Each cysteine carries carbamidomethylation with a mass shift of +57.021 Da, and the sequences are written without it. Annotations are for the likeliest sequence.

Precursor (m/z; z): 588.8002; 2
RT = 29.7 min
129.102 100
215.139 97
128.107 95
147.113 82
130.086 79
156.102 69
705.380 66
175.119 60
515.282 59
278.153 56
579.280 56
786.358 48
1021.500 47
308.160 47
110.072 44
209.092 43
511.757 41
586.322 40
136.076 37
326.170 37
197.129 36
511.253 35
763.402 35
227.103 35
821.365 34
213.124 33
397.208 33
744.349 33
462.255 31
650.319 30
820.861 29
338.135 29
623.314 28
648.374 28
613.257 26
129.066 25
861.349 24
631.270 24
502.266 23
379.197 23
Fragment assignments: 128.107 a(1) | 129.102 y(1)-H2O | 130.086 y(1)-NH3 | 147.113 y(1) | 156.102 b(1) | 213.124 b(2) | 278.153 y(2) | 502.266 y(4)-H2O | 511.253 y(9)(2+) | 511.757 y(9)(2+) isotope | 648.374 y(5) | 763.402 y(6) | 786.358 b(7) | 1021.500 y(9)
ID: [+42.0106]-LGSNDKEIMK
Chance of being right: 0.99
Modified residues: acetylation on the N-terminus
Molecular formula: C49H85N13O18S
Explained intensity: 43%
Observed mass: 1175.586 Da

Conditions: Sample species: Homo sapiens. Enzyme: trypsin. Peptide fragmentation: HCD.